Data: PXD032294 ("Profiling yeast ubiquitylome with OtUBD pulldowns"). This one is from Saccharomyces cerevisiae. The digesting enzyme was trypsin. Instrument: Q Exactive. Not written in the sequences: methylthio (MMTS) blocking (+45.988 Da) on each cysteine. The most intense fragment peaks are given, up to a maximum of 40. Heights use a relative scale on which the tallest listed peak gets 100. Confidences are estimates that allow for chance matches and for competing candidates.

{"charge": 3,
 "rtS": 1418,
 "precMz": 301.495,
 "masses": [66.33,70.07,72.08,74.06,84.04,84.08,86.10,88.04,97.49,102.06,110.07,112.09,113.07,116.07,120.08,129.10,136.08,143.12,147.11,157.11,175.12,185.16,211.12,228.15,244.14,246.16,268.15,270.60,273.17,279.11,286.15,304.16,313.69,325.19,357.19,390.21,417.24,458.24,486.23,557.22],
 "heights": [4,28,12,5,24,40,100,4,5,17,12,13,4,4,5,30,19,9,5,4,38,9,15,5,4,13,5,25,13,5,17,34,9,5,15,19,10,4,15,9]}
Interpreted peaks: 175.12 y1+ | 304.16 y2+ | 417.24 y3+ | 228.15 b2+ | 357.19 b3+ | 486.23 b4+ | 157.11 y1-H2O+ | 286.15 y2-H2O+ | 211.12 b2-NH3+ | 458.24 a4+ | 84.04 E-H2O immonium | 86.10 L/I immonium | 102.06 E immonium | 112.09 R-NH3 immonium
Proposed peptide: AREELER (confidence 0.99)
Matched intensity: 51%
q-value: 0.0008
Protein's organism: Saccharomyces cerevisiae
Neutral mass: 901.463 Da
Order not shown by the fragments: A1-R2